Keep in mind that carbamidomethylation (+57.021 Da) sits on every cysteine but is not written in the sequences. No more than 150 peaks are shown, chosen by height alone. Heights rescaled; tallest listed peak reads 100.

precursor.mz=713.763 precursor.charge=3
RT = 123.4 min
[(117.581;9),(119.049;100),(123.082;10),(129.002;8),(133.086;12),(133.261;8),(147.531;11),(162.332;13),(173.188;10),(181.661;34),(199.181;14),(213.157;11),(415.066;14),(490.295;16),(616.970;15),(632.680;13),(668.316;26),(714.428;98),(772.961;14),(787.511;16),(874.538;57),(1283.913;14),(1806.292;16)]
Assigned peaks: 490.295 y4; 787.511 y7 +ALL; 874.538 y8 +S; 199.181 a2
Interpretation: ILQATPVTATGLVSALLLTTR, tentative

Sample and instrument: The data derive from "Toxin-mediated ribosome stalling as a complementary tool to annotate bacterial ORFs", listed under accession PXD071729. The sample was taken from Mycobacterium tuberculosis H37Rv. Enzyme: trypsin. Instrument for these spectra: Orbitrap Eclipse.